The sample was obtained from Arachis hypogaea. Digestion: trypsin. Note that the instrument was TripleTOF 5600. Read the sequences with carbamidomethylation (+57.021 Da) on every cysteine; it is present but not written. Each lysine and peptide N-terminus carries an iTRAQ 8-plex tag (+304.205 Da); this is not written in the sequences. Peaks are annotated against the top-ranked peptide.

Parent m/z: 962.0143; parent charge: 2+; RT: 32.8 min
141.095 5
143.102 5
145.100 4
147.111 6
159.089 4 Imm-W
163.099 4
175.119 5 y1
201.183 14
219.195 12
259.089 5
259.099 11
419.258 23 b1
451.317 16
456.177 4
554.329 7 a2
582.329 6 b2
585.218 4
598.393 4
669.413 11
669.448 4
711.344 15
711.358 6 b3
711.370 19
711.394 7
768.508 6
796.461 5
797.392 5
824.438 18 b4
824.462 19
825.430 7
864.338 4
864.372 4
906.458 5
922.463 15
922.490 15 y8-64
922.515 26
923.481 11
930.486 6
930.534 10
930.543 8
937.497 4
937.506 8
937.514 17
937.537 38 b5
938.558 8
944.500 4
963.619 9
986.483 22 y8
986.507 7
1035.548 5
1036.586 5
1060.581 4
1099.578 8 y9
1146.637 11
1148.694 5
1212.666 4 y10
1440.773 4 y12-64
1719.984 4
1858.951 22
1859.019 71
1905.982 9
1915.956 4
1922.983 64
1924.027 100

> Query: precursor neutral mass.
Neutral mass = 2 × (m/z − 1.00728) = 1922.014 Da.

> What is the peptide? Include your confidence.
NYEIIPPM[+15.9949]NWGIR (prob. 98%)

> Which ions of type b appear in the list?
b1, b2, b3, b4 and b5.